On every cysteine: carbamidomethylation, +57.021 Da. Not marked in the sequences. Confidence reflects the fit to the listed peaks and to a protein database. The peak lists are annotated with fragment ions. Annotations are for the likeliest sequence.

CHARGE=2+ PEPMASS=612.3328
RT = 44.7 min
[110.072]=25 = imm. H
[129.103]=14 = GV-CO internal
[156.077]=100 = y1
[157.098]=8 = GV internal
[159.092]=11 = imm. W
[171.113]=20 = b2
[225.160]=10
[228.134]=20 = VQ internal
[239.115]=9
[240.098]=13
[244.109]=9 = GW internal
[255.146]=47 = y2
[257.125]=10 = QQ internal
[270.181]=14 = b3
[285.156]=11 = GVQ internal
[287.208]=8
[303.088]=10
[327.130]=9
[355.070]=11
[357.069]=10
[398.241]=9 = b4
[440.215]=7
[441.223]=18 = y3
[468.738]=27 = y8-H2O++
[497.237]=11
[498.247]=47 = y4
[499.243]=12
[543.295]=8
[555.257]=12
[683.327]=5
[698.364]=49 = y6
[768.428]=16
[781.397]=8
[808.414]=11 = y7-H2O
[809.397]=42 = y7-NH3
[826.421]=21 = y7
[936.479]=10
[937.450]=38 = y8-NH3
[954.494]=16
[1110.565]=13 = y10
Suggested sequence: LGVQQSLGWVH (0.99)
Modifications: none
Theoretical neutral mass: 1222.6459 Da
Intensity explained: 75%
Protein's organism: Homo sapiens
Precursor neutral mass: 1222.651 Da
Residues whose order the peaks leave open: S6-L7

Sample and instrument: Sample source (organism): Homo sapiens. The data were collected using HCD fragmentation.